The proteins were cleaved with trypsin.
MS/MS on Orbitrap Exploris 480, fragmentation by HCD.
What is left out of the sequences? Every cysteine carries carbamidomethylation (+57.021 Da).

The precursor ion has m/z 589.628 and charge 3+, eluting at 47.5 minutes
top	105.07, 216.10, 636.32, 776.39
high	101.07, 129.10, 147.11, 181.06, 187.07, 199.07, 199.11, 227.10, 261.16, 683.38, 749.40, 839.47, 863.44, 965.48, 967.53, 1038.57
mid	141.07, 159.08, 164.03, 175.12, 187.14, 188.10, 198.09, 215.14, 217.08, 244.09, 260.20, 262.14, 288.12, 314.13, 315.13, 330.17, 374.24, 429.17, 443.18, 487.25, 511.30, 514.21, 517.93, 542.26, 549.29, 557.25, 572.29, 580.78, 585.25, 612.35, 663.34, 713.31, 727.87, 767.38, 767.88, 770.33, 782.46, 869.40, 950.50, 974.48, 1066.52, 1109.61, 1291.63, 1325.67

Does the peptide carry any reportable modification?
Modifications to report: none.

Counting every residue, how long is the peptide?
17 residues.

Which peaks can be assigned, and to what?
147.11: y1 +K, 261.16: y2 +N, 374.24: y3 +I, 511.30: y4 +H, 612.35: y5 +T, 683.38: y6 +A, 782.46: y7 +V, 839.47: y8 +G, 967.53: y9 +Q, 1038.57: y10 +A, 1109.61: y11 +A, 1325.67: y13 +SE, 663.34: y13 2+, 727.87: y14 2+ +E, 776.39: y15 2+ +P, 517.93: y15 3+, 216.10: b2 +SQ, 129.10: y1-H2O, 950.50: y9-NH3, 767.38: y15-H2O 2+, 767.88: y15-NH3 2+, 198.09: b2-H2O, 199.07: b2-NH3, 188.10: a2, 199.11: PE-CO internal, 227.10: PE internal, 288.12: SEA internal, 314.13: PES internal, 443.18: PESE internal, 585.25: PESEAA internal, 101.07: Imm-Q

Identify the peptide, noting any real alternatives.
SQPESEAAQGVATHINK
Posterior probability: 99%
Also possible: none in contention
Looks chimeric with: ADQNLSSSLDK [z=2] - 187.07: b2, 315.13: b3, 429.17: b4, 542.26: b5, 549.29: y5, 636.32: y6, 749.40: y7, 863.44: y8